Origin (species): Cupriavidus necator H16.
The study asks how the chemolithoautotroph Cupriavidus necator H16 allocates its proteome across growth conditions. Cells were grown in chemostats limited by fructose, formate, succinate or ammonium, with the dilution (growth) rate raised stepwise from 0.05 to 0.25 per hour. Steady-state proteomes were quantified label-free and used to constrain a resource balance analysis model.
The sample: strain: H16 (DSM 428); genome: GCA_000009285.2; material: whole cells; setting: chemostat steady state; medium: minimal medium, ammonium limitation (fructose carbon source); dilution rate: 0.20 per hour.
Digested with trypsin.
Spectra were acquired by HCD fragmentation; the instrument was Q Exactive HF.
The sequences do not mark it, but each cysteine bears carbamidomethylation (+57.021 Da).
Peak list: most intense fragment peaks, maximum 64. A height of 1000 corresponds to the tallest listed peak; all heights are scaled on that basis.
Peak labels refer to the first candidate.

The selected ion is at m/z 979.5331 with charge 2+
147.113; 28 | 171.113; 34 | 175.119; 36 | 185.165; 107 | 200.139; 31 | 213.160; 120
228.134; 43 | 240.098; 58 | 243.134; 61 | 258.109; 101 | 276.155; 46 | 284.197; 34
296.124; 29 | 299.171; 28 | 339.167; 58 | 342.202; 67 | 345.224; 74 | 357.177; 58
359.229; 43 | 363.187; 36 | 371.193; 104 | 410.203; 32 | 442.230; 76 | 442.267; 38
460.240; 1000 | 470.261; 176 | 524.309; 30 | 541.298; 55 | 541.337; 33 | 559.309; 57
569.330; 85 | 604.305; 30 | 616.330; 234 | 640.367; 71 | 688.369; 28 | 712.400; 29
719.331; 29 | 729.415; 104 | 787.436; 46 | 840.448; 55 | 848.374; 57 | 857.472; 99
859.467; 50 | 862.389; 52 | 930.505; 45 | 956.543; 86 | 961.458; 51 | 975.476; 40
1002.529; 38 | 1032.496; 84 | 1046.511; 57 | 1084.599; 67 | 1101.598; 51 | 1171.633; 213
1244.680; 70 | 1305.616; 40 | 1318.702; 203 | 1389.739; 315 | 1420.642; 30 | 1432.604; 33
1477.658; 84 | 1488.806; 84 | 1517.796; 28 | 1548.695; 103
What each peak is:
| m/z | ion |
|---|---|
| 147.113 | y1 +K |
| 276.155 | y2 +E |
| 363.187 | y3 +S |
| 460.240 | y4 +P |
| 559.309 | y5 +V |
| 616.330 | y6 +G |
| 729.415 | y7 +I |
| 857.472 | y8 +Q |
| 956.543 | y9 +V |
| 1084.599 | y10 +Q |
| 1171.633 | y11 +S |
| 1318.702 | y12 +F |
| 1389.739 | y13 +A |
| 1488.806 | y14 +V |
| 213.160 | b2 +VL |
| 342.202 | b3 +E |
| 470.261 | b4 +Q |
| 569.330 | b5 +V |
| 640.367 | b6 +A |
| 787.436 | b7 +F |
| 1002.529 | b9 +SQ |
| 1101.598 | b10 +V |
| 442.230 | y4-18 |
| 541.298 | y5-18 |
| 840.448 | y8-17 |
| 185.165 | a2 |
| 442.267 | a4 |
| 541.337 | a5 |
| 171.113 | VA internal |
| 200.139 | QV-28 internal |
| 228.134 | QV internal |
| 240.098 | EQ-18 internal |
| 243.134 | LE internal |
| 258.109 | EQ internal |
| 299.171 | QVA internal |
| 339.167 | EQV-18 internal |
| 357.177 | EQV internal |
| 371.193 | LEQ internal |
Suggested sequence: VLEQVAFSQVQIGVPSEK
Probability correct: 99%
PTMs: none
Formula: C88H144N22O28
Monoisotopic mass: 1957.0520 Da
Explained intensity: 77%
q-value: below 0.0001
Protein match: Negative regulator of sigma24 activity (rseB, Q0K8M7)
Organism: Cupriavidus necator
Precursor neutral mass: 1957.052 Da